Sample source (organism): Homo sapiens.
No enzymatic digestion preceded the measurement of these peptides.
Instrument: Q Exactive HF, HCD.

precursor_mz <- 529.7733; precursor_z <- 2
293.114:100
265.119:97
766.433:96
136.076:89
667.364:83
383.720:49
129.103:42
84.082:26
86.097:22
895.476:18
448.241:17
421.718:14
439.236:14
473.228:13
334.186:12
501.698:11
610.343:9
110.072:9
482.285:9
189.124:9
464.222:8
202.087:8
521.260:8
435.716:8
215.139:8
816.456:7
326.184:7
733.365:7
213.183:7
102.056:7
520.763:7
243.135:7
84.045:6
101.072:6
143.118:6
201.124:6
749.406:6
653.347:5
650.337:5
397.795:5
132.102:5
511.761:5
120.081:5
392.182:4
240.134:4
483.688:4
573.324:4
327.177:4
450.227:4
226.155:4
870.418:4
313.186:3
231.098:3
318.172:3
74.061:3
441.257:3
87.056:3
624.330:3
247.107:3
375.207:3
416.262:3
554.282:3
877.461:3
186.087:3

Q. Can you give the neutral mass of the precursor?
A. 1057.532 Da = 2 × (m/z − 1.00728).

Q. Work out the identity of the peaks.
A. 84.045 is imm(E-H2O), 86.097 is imm(L/I), 101.072 is imm(Q), 102.056 is imm(E), 110.072 is imm(H), 132.102 is y1+, 136.076 is imm(Y), 186.087 is int(GQ), 189.124 is y2+, 265.119 is a2+, 293.114 is b2+, 326.184 is y3+, 334.186 is y6++, 375.207 is y7-NH3++, 383.720 is y7++, 392.182 is b3+, 435.716 is b7++, 439.236 is y8-H2O++, 441.257 is int(VGQR), 448.241 is y8++, 464.222 is b8++, 482.285 is y4+, 520.763 is p-H2O++, 521.260 is p-NH3++, 610.343 is y5+, 650.337 is y6-NH3+, 667.364 is y6+, 733.365 is b6+, 749.406 is y7-NH3+, 766.433 is y7+, 870.418 is b7+, 877.461 is y8-H2O+, 895.476 is y8+

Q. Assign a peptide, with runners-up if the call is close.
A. YEVGQRHGL, probability 99%

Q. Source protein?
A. Valine--tRNA ligase (VARS1, P26640), residues 601 to 609.

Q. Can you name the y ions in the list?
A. y1, y2, y3, y4, y5, y6, y7 and y8.

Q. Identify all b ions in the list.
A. b2, b3, b6, b7 and b8.